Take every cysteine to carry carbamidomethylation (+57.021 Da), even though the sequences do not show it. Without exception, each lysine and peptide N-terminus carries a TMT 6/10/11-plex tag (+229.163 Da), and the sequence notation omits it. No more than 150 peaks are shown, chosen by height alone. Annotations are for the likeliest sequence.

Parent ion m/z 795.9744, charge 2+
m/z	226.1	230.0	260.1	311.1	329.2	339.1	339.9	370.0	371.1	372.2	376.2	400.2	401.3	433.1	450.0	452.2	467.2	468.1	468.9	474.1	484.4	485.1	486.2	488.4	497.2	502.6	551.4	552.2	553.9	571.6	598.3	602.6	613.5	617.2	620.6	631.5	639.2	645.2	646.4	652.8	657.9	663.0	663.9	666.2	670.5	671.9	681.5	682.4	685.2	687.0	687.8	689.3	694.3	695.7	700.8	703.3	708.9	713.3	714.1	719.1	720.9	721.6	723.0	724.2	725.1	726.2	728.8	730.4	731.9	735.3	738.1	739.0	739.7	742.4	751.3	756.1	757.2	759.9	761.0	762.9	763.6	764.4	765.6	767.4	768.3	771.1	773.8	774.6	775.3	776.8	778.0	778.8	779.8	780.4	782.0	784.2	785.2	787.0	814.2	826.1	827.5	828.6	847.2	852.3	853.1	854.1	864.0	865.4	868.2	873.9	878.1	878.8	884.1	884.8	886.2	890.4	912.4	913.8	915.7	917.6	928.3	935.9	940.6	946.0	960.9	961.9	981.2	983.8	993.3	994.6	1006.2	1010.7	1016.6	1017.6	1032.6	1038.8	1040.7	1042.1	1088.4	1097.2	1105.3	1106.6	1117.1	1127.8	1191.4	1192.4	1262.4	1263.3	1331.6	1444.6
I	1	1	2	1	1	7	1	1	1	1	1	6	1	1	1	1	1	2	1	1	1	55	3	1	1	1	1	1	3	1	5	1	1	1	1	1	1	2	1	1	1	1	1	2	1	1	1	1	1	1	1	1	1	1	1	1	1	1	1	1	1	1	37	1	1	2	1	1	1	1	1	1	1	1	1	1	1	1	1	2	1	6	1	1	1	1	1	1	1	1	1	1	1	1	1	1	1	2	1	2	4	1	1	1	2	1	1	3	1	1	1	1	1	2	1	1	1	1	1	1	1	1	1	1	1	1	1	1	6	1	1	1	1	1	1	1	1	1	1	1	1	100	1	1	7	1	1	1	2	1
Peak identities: 485.1 y4 | 598.3 y5 +I | 726.2 y6 +Q | 827.5 y7 +T | 1191.4 y11 | 400.2 b2 +VA | 764.4 b6 | 865.4 b7 +T | 993.3 b8 +Q | 1106.6 b9 +I | 787.0 prec-H2O 2+ | 401.3 b2 iso1 | 486.2 y4 iso1 | 765.6 b6 iso1 | 828.6 y7 iso1 | 1192.4 y11 iso1
Leading candidate: VAPPGLTQIPQIQ
ID confidence: confident
Mods: only the fixed ones
Molecular formula: C70[13C]4H124N17[15N]O20
Calculated mass: 1589.9344 Da
Bond coverage: 5 of 12
Protein: Sodium/potassium-transporting ATPase subunit beta-1 (Atp1b1, P14094)
Location: 72-84
Organism: Mus musculus
Observed mass: 1589.934 Da
Termini: one end was not made by the enzyme

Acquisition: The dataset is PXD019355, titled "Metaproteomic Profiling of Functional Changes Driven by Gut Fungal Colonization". Taxonomy: Mus musculus. Sample details: material: jejunal tissue. enzyme=trypsin. Data were collected with CID fragmentation on Orbitrap Fusion Lumos. Expect fragment mass errors of up to 0.5 m/z.